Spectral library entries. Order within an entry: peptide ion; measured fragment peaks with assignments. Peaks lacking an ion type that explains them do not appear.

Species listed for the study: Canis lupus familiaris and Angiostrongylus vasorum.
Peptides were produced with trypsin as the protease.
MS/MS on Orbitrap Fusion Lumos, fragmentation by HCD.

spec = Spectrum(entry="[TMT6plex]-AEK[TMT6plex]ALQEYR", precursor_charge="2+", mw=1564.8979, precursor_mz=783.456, peak_list=[
    (175.118, 49, "y1+"),
    (230.169, 61, "cleaved tag"),
    (273.211, 14, "a1+"),
    (338.181, 100, "y2+"),
    (550.346, 14, "b6++"),
    (568.834, 25, "y7++"),
    (614.868, 49, "b7++"),
    (774.450, 21, "p-H2O++"),
    (774.942, 79, "p-NH3++"),
    (779.404, 20, "y6+"),
    (787.508, 22, "b3+"),
    (858.542, 17, "b4+"),
    (971.627, 29, "b5+"),
    (1099.682, 34, "b6+"),
    (1119.634, 12, "y7-NH3+"),
    (1136.661, 41, "y7+"),
    (1200.730, 15, "a7+"),
    (1228.727, 57, "b7+"),
    (1265.700, 22, "y8+")
])
Assignment confidence: almost certain

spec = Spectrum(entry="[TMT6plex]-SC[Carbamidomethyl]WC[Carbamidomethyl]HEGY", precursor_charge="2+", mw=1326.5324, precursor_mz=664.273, peak_list=[
    (110.071, 62, "imm H"),
    (133.043, 11, "imm C(cam)"),
    (159.091, 8, "imm W"),
    (182.081, 9, "y1+"),
    (230.169, 9, "cleaved tag"),
    (239.113, 5, "int(HE-CO)"),
    (249.098, 11, "int(HE-H2O)"),
    (267.108, 11, "int(HE)"),
    (289.207, 7, "a1+"),
    (298.096, 12, "int(C[Carbamidomethyl]H)"),
    (317.201, 9, "b1+"),
    (449.236, 13, "a2+"),
    (477.232, 44, "b2+"),
    (480.704, 12, "b5++"),
    (505.202, 8, "y4+"),
    (545.224, 18, "b6++"),
    (573.735, 11, "b7++"),
    (635.316, 29, "a3+"),
    (795.346, 67, "a4+"),
    (823.341, 100, "b4+"),
    (932.403, 12, "a5+"),
    (960.397, 6, "b5+")
])
Assignment confidence: almost certain

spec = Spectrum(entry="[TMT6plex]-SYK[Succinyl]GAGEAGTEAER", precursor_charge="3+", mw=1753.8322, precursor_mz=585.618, peak_list=[
    (175.118, 54, "y1+"),
    (187.071, 16, "int(GE)"),
    (230.170, 61, "cleaved tag"),
    (354.691, 16, "b3++"),
    (374.197, 20, "b4-H2O++"),
    (375.197, 32, "y3+"),
    (383.203, 20, "b4++"),
    (480.265, 33, "b2+"),
    (504.241, 18, "y4+"),
    (605.287, 24, "y5+"),
    (644.299, 21, "y6-H2O+"),
    (662.309, 100, "y6+"),
    (708.375, 34, "b3+"),
    (715.336, 16, "y7-H2O+"),
    (733.346, 72, "y7+"),
    (747.387, 26, "b4-H2O+"),
    (765.396, 87, "b4+"),
    (836.434, 26, "b5+"),
    (862.391, 17, "y8+"),
    (893.454, 43, "b6+"),
    (919.411, 63, "y9+"),
    (990.441, 16, "y10+"),
    (1047.468, 25, "y11+")
])
Assignment confidence: highly likely